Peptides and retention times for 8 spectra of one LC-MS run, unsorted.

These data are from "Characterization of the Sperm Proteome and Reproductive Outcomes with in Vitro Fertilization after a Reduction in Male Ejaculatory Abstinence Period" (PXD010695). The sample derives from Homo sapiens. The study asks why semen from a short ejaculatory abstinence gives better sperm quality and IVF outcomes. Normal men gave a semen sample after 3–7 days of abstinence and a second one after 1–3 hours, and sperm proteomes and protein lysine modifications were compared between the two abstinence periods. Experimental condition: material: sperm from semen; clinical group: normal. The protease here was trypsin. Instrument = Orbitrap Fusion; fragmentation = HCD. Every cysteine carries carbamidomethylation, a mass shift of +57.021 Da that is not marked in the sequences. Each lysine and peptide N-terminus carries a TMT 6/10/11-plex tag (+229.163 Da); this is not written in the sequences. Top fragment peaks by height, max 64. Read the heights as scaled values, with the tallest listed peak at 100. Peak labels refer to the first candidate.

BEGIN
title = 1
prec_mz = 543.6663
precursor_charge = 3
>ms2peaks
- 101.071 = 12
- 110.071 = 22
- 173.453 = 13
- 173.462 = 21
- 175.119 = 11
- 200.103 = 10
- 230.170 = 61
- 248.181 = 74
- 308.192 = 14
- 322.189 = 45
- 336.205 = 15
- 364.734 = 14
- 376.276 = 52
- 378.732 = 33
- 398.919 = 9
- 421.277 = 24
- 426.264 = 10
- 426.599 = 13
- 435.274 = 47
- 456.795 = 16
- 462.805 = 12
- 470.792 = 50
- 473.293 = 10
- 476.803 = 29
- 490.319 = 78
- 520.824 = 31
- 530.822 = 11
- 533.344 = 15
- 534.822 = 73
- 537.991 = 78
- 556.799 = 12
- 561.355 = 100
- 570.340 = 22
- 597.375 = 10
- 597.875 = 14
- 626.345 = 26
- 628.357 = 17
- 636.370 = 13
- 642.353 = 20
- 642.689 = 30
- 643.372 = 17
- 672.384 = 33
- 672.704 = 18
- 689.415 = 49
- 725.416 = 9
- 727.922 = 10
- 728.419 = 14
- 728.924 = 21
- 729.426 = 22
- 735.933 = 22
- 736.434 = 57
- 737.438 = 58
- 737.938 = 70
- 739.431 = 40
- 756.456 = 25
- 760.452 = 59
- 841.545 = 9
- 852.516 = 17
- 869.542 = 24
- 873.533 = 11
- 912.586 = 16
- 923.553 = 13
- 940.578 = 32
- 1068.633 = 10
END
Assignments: 376.276 is y1+ +K, 490.319 is y2+ +N, 561.355 is y3+ +A, 689.415 is y4+ +Q, 760.452 is y5+ +A, 873.533 is y6+ +L, 643.372 is b3+ +RQE, 322.189 is b3++, 756.456 is b4+ +L, 378.732 is b4++, 869.542 is b5+ +L, 435.274 is b5++, 940.578 is b6+ +A, 470.792 is b6++, 1068.633 is b7+ +Q, 534.822 is b7++, 570.340 is b8++ +A, 473.293 is y2-NH3+, 672.384 is y4-NH3+, 626.345 is b3-NH3+, 739.431 is b4-NH3+, 852.516 is b5-NH3+, 426.264 is b5-H2O++, 923.553 is b6-NH3+, 841.545 is a5+, 912.586 is a6+, 537.991 is p-NH3+++, 200.103 is internal AQ, 101.071 is Q immonium, 230.170 is cleaved tag
Putative peptide: RQELLAQANK (very strong)
Elution time: 16.7 minutes

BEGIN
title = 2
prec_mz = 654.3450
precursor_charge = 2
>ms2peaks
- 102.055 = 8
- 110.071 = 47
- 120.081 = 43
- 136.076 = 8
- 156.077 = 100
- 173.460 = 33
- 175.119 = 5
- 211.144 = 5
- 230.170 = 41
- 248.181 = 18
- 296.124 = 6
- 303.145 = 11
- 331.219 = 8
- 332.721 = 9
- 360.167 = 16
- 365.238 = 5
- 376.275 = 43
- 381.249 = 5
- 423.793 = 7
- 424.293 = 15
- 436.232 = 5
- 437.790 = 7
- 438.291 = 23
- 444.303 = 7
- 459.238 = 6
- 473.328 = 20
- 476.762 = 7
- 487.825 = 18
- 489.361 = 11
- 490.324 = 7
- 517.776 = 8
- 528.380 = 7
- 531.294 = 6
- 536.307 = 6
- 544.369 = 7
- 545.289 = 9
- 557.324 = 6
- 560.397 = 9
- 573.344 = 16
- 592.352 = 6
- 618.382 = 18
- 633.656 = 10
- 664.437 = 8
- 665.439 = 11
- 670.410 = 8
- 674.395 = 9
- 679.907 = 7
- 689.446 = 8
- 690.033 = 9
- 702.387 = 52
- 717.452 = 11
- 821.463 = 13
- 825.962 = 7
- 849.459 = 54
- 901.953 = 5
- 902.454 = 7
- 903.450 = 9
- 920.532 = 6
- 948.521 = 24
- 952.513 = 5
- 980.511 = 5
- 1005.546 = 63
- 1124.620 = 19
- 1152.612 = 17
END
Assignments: 156.077 is y1+ +H, 303.145 is y2+ +F, 360.167 is y3+ +G, 459.238 is y4+ +V, 331.219 is b1+ +T, 444.303 is b2+ +L, 573.344 is b3+ +E, 702.387 is b4+ +E, 849.459 is b5+ +F, 948.521 is b6+ +V, 1005.546 is b7+ +G, 1152.612 is b8+ +F, 674.395 is a4+, 821.463 is a5+, 920.532 is a6+, 1124.620 is a8+, 102.055 is E immonium, 110.071 is H immonium, 120.081 is F immonium, 230.170 is cleaved tag
Putative peptide: TLEEFVGFH (very strong)
Elution time: 31.1 minutes

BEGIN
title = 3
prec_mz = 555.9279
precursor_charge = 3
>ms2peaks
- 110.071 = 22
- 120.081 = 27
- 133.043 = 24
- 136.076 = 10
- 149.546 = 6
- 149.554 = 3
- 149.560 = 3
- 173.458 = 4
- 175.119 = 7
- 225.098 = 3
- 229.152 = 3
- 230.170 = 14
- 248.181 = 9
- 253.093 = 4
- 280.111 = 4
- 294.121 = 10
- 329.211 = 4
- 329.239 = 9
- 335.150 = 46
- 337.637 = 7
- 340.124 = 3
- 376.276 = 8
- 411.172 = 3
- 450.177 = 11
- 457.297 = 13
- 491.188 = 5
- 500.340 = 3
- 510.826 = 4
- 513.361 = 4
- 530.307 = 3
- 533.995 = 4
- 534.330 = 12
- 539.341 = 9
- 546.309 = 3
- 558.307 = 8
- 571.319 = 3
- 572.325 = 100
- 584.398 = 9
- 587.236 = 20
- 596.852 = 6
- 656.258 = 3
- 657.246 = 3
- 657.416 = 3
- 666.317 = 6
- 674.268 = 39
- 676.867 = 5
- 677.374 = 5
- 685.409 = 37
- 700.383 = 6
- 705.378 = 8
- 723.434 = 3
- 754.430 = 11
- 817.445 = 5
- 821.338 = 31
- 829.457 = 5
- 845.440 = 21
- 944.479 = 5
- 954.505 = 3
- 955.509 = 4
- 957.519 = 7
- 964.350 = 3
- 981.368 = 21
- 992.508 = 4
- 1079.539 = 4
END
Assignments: 175.119 is y1+ +R, 335.150 is y2+ +C, 450.177 is y3+ +D, 587.236 is y4+ +H, 294.121 is y4++, 674.268 is y5+ +S, 337.637 is y5++, 821.338 is y6+ +F, 411.172 is y6++, 981.368 is y7+ +C, 491.188 is y7++, 329.239 is b1+ +V, 457.297 is b2+ +Q, 572.325 is b3+ +D, 685.409 is b4+ +I, 845.440 is b5+ +C, 992.508 is b6+ +F, 1079.539 is b7+ +S, 666.317 is b9++ +HD, 656.258 is y5-H2O+, 657.246 is y5-NH3+, 657.416 is a4+, 817.445 is a5+, 225.098 is internal SH, 253.093 is internal HD, 340.124 is internal SHD, 110.071 is H immonium, 120.081 is F immonium, 133.043 is C(cam) immonium, 230.170 is cleaved tag
Putative peptide: VQDICFSHDCR (very strong)
Elution time: 19.1 minutes

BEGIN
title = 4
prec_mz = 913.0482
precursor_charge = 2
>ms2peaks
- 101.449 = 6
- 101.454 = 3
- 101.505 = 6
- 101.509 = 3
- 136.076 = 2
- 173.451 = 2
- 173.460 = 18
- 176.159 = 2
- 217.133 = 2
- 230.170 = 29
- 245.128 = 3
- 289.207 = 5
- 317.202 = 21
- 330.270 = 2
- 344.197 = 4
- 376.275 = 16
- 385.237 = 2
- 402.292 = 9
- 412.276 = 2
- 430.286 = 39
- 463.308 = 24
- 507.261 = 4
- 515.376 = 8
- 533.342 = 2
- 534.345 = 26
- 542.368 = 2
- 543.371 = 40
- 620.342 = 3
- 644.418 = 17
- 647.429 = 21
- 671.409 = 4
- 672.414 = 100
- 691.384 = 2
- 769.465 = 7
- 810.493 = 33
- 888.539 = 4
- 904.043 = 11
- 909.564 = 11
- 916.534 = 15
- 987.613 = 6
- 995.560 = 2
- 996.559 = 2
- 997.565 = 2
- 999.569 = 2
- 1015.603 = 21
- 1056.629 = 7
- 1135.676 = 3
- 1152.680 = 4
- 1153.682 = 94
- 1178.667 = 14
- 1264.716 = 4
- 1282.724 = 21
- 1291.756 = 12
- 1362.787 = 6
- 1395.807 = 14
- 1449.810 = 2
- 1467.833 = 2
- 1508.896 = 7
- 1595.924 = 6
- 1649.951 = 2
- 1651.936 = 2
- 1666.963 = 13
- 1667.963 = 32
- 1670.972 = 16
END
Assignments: 376.275 is y1+ +K, 463.308 is y2+ +S, 534.345 is y3+ +A, 647.429 is y4+ +L, 810.493 is y5+ +Y, 909.564 is y6+ +V, 1056.629 is y7+ +F, 1153.682 is y8+ +P, 1282.724 is y9+ +E, 1395.807 is y10+ +L, 1508.896 is y11+ +L, 317.202 is b1+ +S, 430.286 is b2+ +L, 543.371 is b3+ +L, 672.414 is b4+ +E, 769.465 is b5+ +P, 916.534 is b6+ +F, 1015.603 is b7+ +V, 1178.667 is b8+ +Y, 1291.756 is b9+ +L, 1362.787 is b10+ +A, 1449.810 is b11+ +S, 1135.676 is y8-H2O+, 1264.716 is y9-H2O+, 412.276 is b2-H2O+, 289.207 is a1+, 402.292 is a2+, 515.376 is a3+, 644.418 is a4+, 888.539 is a6+, 987.613 is a7+, 904.043 is p-H2O++, 217.133 is internal PF-CO, 245.128 is internal PF, 344.197 is internal PFV, 507.261 is internal PFVY, 620.342 is internal PFVYL, 691.384 is internal PFVYLA, 136.076 is Y immonium, 230.170 is cleaved tag
Putative peptide: SLLEPFVYLASK (very strong)
Elution time: 36.3 minutes

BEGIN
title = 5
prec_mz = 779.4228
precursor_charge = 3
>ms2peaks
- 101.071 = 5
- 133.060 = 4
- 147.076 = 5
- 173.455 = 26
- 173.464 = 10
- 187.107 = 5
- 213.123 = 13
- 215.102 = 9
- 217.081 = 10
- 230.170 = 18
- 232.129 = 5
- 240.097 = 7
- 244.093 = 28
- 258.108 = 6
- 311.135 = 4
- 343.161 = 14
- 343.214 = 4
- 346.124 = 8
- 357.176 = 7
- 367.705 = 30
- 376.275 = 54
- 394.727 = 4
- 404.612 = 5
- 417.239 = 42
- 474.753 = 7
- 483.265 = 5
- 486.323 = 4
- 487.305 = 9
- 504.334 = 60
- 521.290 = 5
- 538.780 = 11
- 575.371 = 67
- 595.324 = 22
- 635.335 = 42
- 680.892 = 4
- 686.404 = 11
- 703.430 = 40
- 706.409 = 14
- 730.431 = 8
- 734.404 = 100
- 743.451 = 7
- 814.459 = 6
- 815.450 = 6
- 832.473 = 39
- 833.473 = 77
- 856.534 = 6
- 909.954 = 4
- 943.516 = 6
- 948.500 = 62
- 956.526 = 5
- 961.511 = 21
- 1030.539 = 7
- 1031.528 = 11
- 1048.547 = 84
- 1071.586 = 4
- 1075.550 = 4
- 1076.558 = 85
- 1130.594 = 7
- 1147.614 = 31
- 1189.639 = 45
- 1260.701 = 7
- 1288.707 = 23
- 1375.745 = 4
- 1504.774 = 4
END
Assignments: 376.275 is y1+ +K, 504.334 is y2+ +Q, 575.371 is y3+ +A, 703.430 is y4+ +Q, 832.473 is y5+ +E, 961.511 is y6+ +E, 1048.547 is y7+ +S, 1147.614 is y8+ +V, 1260.701 is y9+ +L, 521.290 is b3+ +FGS, 635.335 is b4+ +N, 734.404 is b5+ +V, 833.473 is b6+ +V, 948.500 is b7+ +D, 1076.558 is b8+ +Q, 1189.639 is b9+ +L, 1288.707 is b10+ +V, 1375.745 is b11+ +S, 1504.774 is b12+ +E, 486.323 is y2-H2O+, 487.305 is y2-NH3+, 686.404 is y4-NH3+, 814.459 is y5-H2O+, 1030.539 is y7-H2O+, 1031.528 is y7-NH3+, 1130.594 is y8-NH3+, 706.409 is a5+, 187.107 is internal VS, 215.102 is internal VD, 217.081 is internal SE, 240.097 is internal EQ-H2O, 244.093 is internal DQ, 258.108 is internal EQ, 343.161 is internal VDQ, 346.124 is internal SEE, 357.176 is internal DQL, 101.071 is Q immonium, 230.170 is cleaved tag
Putative peptide: FGSNVVDQLVSEEQAQK (very strong)
Elution time: 32.4 minutes

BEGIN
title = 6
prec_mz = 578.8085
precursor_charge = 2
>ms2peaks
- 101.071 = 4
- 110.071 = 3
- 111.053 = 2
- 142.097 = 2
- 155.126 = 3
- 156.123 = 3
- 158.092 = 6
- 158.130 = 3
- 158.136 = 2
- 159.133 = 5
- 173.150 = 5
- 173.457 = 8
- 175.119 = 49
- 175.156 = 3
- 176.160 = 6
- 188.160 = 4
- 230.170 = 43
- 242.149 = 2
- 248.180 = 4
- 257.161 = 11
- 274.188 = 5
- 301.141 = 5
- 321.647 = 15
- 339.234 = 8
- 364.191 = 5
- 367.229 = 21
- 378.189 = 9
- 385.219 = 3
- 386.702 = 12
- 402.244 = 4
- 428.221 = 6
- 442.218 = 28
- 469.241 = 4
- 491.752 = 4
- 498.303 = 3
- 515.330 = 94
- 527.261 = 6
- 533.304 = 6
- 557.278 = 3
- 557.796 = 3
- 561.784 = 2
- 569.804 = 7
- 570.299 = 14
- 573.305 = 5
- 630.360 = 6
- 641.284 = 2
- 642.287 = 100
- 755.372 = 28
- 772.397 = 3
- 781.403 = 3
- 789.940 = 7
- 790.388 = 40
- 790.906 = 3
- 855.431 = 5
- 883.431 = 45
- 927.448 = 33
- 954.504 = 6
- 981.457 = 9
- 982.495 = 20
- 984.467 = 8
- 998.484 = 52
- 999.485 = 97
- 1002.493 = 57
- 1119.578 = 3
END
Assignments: 175.119 is y1+ +R, 274.188 is y2+ +V, 402.244 is y3+ +Q, 515.330 is y4+ +L, 630.360 is y5+ +D, 790.388 is y6+ +C, 367.229 is b1+ +H, 527.261 is b2+ +C, 642.287 is b3+ +D, 755.372 is b4+ +L, 378.189 is b4++, 883.431 is b5+ +Q, 442.218 is b5++, 982.495 is b6+ +V, 491.752 is b6++, 158.092 is y1-NH3+, 257.161 is y2-NH3+, 385.219 is y3-NH3+, 498.303 is y4-NH3+, 339.234 is a1+, 855.431 is a5+, 954.504 is a6+, 569.804 is p-H2O++, 570.299 is p-NH3++, 242.149 is internal LQ, 101.071 is Q immonium, 110.071 is H immonium, 230.170 is cleaved tag
Putative peptide: HCDLQVR (very strong)
Elution time: 11.3 minutes

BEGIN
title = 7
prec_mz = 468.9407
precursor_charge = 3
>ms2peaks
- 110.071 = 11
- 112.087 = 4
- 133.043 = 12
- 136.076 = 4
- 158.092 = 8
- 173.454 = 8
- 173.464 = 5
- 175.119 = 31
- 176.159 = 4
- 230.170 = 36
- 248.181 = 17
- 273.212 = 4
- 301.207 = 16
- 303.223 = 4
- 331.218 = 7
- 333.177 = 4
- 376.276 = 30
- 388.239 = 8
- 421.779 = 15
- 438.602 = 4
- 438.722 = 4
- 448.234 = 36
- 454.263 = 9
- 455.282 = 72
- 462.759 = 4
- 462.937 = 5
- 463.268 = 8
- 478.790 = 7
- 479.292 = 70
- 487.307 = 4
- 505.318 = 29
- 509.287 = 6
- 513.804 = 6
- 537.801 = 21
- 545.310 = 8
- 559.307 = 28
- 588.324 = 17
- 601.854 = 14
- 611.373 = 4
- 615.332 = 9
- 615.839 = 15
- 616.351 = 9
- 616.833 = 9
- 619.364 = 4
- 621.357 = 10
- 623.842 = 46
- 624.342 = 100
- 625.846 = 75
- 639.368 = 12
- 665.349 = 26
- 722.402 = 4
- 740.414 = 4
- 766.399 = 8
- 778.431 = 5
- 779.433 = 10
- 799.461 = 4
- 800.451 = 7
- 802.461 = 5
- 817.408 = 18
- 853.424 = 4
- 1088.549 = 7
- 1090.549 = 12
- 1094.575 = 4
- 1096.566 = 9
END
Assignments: 175.119 is y1+ +R, 448.234 is y3+ +CL, 509.287 is y6++ +PKD, 537.801 is y7++ +G, 331.218 is b1+ +T, 388.239 is b2+ +G, 421.779 is b4++ +PK, 479.292 is b5++ +D, 559.307 is b6++ +C, 158.092 is y1-NH3+, 303.223 is a1+, 462.937 is p-H2O+++, 463.268 is p-NH3+++, 112.087 is R-NH3 immonium, 133.043 is C(cam) immonium, 230.170 is cleaved tag
Putative peptide: TGPKDCLR (very strong)
Elution time: 13.3 minutes

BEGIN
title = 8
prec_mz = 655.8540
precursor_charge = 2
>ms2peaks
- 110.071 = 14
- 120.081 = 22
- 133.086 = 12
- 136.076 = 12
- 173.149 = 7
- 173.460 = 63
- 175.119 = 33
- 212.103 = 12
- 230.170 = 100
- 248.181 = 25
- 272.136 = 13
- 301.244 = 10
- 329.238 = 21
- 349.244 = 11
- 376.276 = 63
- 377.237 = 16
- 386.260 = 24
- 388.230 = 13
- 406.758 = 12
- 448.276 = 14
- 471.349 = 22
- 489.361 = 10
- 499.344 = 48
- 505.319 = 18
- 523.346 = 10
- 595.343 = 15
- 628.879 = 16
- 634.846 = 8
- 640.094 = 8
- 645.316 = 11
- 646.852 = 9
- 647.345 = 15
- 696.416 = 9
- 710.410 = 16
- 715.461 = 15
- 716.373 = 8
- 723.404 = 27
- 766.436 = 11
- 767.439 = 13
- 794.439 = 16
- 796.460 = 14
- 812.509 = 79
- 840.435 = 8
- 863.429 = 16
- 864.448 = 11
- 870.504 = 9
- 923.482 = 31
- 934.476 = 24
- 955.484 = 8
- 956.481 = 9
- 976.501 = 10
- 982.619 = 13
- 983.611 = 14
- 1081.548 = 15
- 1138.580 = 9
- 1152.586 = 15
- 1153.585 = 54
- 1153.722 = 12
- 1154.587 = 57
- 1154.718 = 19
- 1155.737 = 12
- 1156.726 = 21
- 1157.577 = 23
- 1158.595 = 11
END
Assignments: 175.119 is y1+ +R, 388.230 is y3+ +VN, 716.373 is y6+ +QAE, 863.429 is y7+ +F, 934.476 is y8+ +A, 377.237 is b1+ +F, 448.276 is b2+ +A, 595.343 is b3+ +F, 723.404 is b4+ +Q, 794.439 is b5+ +A, 923.482 is b6+ +E, 272.136 is y2-NH3+, 349.244 is a1+, 646.852 is p-H2O++, 647.345 is p-NH3++, 120.081 is F immonium, 230.170 is cleaved tag
Putative peptide: FAFQAEVNR (very strong)
Elution time: 38.9 minutes